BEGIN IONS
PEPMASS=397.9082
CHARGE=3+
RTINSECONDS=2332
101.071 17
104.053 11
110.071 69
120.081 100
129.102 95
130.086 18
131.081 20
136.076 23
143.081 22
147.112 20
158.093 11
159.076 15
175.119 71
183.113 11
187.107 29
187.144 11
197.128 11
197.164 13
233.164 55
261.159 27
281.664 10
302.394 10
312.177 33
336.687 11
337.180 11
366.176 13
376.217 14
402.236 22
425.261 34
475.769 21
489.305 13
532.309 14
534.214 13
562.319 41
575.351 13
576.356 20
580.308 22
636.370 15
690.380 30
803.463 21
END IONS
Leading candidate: KLFLQHIHR
Probability: 99%
PTMs: none; Molecular formula: C56H90N18O11; Calculated monoisotopic mass: 1190.7036 Da; Matched intensity: 57%; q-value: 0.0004; Neutral mass: 1190.703 Da
Peak labels: 175.12 (y1), 312.18 (y2), 425.26 (y3), 562.32 (y4), 281.66 (y4 2+), 690.38 (y5), 803.46 (y6), 402.24 (y6 2+), 475.77 (y7 2+), 532.31 (y8 2+), 158.09 (y1-NH3), 337.18 (y5-NH3 2+), 233.16 (int LF-CO), 261.16 (int LF), 101.07 (immonium Q), 110.07 (immonium H), 120.08 (immonium F)

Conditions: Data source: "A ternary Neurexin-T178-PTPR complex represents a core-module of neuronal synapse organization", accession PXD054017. Species listed for the study: Mus musculus and Rattus norvegicus. Experimental condition: material: brain membrane fraction; treatment: none (input membranes); method: Q Exactive HF-X, HCD top25. Digestion protease: trypsin. Ions fragmented via HCD.